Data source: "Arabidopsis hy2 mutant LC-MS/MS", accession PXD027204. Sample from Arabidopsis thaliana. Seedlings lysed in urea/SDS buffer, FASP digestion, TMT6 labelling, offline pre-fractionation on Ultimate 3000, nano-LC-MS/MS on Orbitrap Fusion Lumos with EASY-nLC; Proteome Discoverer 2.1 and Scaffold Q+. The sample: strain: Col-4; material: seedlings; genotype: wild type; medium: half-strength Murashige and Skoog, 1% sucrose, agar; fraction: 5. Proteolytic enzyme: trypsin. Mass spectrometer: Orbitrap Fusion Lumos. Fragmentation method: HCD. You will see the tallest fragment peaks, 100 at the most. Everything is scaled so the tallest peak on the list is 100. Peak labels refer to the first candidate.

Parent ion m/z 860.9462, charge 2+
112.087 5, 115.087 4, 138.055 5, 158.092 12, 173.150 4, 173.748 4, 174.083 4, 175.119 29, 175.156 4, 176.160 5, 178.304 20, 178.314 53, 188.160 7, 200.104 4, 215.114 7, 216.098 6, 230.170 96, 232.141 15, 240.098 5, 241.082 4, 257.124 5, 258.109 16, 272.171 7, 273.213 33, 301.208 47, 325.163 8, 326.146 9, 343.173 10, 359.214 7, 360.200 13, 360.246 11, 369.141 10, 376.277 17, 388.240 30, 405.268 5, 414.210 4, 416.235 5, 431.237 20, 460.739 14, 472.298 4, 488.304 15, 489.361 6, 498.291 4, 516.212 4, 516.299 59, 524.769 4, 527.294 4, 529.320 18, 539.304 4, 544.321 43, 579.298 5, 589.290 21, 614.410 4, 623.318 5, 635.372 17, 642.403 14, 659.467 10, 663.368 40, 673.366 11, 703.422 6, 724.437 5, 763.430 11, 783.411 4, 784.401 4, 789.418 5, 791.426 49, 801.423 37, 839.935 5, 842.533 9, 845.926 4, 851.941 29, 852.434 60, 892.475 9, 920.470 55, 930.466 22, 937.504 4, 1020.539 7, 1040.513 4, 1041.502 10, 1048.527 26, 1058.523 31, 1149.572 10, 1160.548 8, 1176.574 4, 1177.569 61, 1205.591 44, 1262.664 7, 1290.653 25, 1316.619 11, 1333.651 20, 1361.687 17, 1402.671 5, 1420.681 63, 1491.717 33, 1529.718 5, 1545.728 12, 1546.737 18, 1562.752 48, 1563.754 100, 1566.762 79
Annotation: 175.119 (y1+ +R), 232.141 (y2+ +G), 360.200 (y3+ +Q), 431.237 (y4+ +A), 544.321 (y5+ +L), 673.366 (y6+ +E), 801.423 (y7+ +Q), 930.466 (y8+ +E), 1058.523 (y9+ +Q), 1205.591 (y10+ +F), 1333.651 (y11+ +Q), 1420.681 (y12+ +S), 301.208 (b1+ +(tmt)-A), 388.240 (b2+ +S), 516.299 (b3+ +Q), 663.368 (b4+ +F), 791.426 (b5+ +Q), 920.470 (b6+ +E), 1048.527 (b7+ +Q), 1177.569 (b8+ +E), 1290.653 (b9+ +L), 1361.687 (b10+ +A), 158.092 (y1-NH3+), 215.114 (y2-NH3+), 343.173 (y3-NH3+), 414.210 (y4-NH3+), 527.294 (y5-NH3+), 783.411 (y7-H2O+), 784.401 (y7-NH3+), 1040.513 (y9-H2O+), 1041.502 (y9-NH3+), 1316.619 (y11-NH3+), 1402.671 (y12-H2O+), 498.291 (b3-H2O+), 1160.548 (b8-NH3+), 273.213 (a1+), 360.246 (a2+), 488.304 (a3+), 635.372 (a4+), 763.430 (a5+), 892.475 (a6+), 1020.539 (a7+), 1149.572 (a8+), 1262.664 (a9+), 851.941 (parent-H2O++), 852.434 (parent-NH3++), 200.104 (AQ internal), 216.098 (SQ internal), 240.098 (QE-H2O internal), 257.124 (AQG internal), 258.109 (QE internal), 112.087 (imm R-NH3), 230.170 (intact tag)
Best candidate: (tmt)-ASQFQEQELAQGR [very strong]
Modified residues: a TMT 6/10/11-plex tag on the N-terminus
Error: +2.1 ppm
Explained intensity: 65%
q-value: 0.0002
Observed mass: 1719.878 Da